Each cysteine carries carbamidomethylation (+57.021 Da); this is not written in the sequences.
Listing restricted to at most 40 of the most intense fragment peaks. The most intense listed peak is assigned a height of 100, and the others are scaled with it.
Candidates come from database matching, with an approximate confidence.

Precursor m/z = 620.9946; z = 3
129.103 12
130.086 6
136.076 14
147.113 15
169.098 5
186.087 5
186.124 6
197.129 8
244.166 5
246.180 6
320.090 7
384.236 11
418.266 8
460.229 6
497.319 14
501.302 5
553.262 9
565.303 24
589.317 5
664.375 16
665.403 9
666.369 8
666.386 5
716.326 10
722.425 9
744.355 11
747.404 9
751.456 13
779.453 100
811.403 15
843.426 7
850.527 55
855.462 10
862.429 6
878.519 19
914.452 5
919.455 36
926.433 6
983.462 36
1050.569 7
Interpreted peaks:
y1 +K	147.113
y2 +V	246.180
y4 +AT	418.266
y5 +M(+15.99)	565.303
y6 +V	664.375
y7 +M(+15.99)	811.403
y8 +D	926.433
y9 +G	983.462
b3 +LNR	384.236
b4 +L	497.319
b6 +PA	665.403
b7 +G	722.425
b8 +G	779.453
b9 +V	878.519
b11 +GD	1050.569
y1-H2O	129.103
y1-NH3	130.086
y5-CH4SO	501.302
y7-CH4SO	747.404
y8-CH4SO	862.429
y9-CH4SO	919.455
a8	751.456
a9	850.527
PA internal	169.098
AGG internal	186.087
GDM(+15.99) internal	320.090
Best candidate: LNRLPAGGVGDM(+15.99)VM(+15.99)ATVK - very high, 99%
Elemental formula: C78H137N23O25S2 | Share of listed intensity explained: 81% | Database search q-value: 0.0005

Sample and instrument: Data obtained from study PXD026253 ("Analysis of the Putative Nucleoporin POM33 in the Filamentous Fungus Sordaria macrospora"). The sample was prepared from Sordaria macrospora. Conditions of this sample: material: mycelium; medium: biomalt maize medium (BMM), liquid; time: 3 days growth; extract: anti-TagRFP-T pulldown, in-gel tryptic digest. The proteins underwent trypsin digestion. The instrument used was Q Exactive HF. Note that fragments of known charge are reported as if singly charged.